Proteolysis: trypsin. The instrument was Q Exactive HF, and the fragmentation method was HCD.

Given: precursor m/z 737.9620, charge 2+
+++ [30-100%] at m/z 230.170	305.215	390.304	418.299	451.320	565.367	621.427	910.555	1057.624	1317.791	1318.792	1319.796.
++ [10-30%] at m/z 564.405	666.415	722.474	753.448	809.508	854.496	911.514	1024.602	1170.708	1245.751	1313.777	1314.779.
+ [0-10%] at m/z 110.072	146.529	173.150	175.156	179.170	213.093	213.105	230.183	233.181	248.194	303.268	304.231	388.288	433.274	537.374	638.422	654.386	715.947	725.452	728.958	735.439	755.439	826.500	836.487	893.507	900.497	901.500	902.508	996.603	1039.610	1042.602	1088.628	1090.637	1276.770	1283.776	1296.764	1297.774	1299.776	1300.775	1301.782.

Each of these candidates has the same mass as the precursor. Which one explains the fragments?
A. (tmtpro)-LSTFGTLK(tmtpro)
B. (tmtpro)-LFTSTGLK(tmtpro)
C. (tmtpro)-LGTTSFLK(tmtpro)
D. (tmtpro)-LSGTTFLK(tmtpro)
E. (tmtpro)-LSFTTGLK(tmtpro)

Choice B, (tmtpro)-LFTSTGLK(tmtpro).

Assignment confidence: 99%
Labelled peaks: 305.215 [whole tag] | 390.304 [a1] | 418.299 [b1] | 451.320 [y1] | 537.374 [a2] | 564.405 [y2] | 565.367 [b2] | 621.427 [y3] | 638.422 [a3] | 666.415 [b3] | 722.474 [y4] | 725.452 [a4] | 728.958 [prec-18^2+] | 735.439 [b4-18] | 753.448 [b4] | 809.508 [y5] | 826.500 [a5] | 836.487 [b5-18] | 854.496 [b5] | 893.507 [b6-18] | 910.555 [y6] | 911.514 [b6] | 996.603 [a7] | 1024.602 [b7] | 1039.610 [y7-18] | 1057.624 [y7]